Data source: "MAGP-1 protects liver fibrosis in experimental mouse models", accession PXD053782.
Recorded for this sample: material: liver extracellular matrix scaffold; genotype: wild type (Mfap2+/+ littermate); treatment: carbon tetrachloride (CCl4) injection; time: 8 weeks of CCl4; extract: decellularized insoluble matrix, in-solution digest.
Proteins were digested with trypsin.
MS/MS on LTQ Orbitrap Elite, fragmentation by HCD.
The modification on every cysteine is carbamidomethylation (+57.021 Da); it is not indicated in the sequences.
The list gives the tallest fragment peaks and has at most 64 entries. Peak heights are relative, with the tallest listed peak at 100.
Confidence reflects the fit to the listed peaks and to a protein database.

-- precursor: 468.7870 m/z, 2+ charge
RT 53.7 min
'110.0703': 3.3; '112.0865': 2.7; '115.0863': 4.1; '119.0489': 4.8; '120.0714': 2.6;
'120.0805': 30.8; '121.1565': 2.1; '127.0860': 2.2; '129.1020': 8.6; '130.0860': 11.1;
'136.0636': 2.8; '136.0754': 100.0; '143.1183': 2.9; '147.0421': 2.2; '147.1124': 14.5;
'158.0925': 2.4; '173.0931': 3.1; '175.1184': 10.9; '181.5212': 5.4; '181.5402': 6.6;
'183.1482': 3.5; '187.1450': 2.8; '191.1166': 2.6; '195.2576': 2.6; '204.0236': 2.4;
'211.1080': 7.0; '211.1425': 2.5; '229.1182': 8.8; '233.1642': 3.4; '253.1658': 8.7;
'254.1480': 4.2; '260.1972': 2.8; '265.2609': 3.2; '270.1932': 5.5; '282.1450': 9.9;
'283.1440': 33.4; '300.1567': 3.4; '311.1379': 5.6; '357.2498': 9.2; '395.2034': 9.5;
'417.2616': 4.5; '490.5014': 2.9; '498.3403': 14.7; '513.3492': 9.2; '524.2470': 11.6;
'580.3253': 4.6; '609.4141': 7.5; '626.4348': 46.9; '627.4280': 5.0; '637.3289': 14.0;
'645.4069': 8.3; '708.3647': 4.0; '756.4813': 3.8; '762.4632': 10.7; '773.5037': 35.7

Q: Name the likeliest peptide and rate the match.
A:
- YFIRPLK (prob. 0.99)

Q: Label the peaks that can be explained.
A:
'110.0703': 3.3 unknown; '112.0865': 2.7 immonium R-NH3; '115.0863': 4.1 unknown; '119.0489': 4.8 unknown; '120.0714': 2.6 unknown;
'120.0805': 30.8 immonium F; '121.1565': 2.1 unknown; '127.0860': 2.2 unknown; '129.1020': 8.6 y1-H2O; '130.0860': 11.1 y1-NH3;
'136.0636': 2.8 unknown; '136.0754': 100.0 immonium Y; '143.1183': 2.9 unknown; '147.0421': 2.2 unknown; '147.1124': 14.5 y1;
'158.0925': 2.4 unknown; '173.0931': 3.1 unknown; '175.1184': 10.9 unknown; '181.5212': 5.4 unknown; '181.5402': 6.6 unknown;
'183.1482': 3.5 PL-CO internal; '187.1450': 2.8 unknown; '191.1166': 2.6 unknown; '195.2576': 2.6 unknown; '204.0236': 2.4 unknown;
'211.1080': 7.0 unknown; '211.1425': 2.5 PL internal; '229.1182': 8.8 unknown; '233.1642': 3.4 unknown; '253.1658': 8.7 unknown;
'254.1480': 4.2 unknown; '260.1972': 2.8 y2; '265.2609': 3.2 unknown; '270.1932': 5.5 IR internal; '282.1450': 9.9 unknown;
'283.1440': 33.4 a2; '300.1567': 3.4 unknown; '311.1379': 5.6 b2; '357.2498': 9.2 y3; '395.2034': 9.5 unknown;
'417.2616': 4.5 FIR internal; '490.5014': 2.9 unknown; '498.3403': 14.7 unknown; '513.3492': 9.2 y4; '524.2470': 11.6 unknown;
'580.3253': 4.6 b4; '609.4141': 7.5 y5-NH3; '626.4348': 46.9 y5; '627.4280': 5.0 unknown; '637.3289': 14.0 unknown;
'645.4069': 8.3 unknown; '708.3647': 4.0 unknown; '756.4813': 3.8 y6-NH3; '762.4632': 10.7 unknown; '773.5037': 35.7 y6

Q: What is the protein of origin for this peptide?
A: Fibrinogen gamma chain (Fgg, Q8VCM7), residues 192 to 198.

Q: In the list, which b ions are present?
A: b2 and b4.